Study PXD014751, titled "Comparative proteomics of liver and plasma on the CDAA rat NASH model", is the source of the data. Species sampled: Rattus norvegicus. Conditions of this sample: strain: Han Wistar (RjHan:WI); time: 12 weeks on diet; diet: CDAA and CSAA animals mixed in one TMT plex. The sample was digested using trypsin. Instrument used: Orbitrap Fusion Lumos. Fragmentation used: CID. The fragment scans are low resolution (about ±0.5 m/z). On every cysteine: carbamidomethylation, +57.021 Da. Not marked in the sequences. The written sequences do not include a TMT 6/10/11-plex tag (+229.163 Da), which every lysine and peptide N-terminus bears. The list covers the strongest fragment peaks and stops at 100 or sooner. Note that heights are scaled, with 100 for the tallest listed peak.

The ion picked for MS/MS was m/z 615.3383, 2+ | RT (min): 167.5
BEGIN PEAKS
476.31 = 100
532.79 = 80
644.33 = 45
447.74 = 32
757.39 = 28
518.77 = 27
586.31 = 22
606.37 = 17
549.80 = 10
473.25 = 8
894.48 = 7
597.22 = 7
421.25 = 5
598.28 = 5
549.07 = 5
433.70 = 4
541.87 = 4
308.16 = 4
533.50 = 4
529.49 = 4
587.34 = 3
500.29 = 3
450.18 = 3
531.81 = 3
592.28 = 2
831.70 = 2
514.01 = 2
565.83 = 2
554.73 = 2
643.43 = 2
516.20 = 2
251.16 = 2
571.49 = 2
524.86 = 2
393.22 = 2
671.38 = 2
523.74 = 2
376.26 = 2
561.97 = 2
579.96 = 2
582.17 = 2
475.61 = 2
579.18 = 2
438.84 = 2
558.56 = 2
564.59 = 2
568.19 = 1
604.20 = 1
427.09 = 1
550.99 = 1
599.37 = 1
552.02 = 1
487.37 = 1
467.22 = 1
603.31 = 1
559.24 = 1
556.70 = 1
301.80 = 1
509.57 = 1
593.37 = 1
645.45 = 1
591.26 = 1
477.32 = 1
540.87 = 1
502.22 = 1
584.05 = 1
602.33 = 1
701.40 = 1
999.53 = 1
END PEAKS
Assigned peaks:
473.25: y(4)
586.31: y(5)
644.33: b(4)
757.39: b(5)
894.48: b(6)
447.74: b(6)^2+
476.31: b(7)^2+
532.79: b(8)^2+
606.37: prec-18^2+
587.34: y(5) isotope
645.45: b(4) isotope
Suggested sequence: AVEDIHGLF (confident, 99%)
Modified residues: only the fixed ones | Share of listed intensity explained: 69% | Backbone bonds with an ion: 5 of 8 | Protein's organism: Rattus norvegicus | Observed mass: 1228.662 Da | Cleavage: one end was not made by the enzyme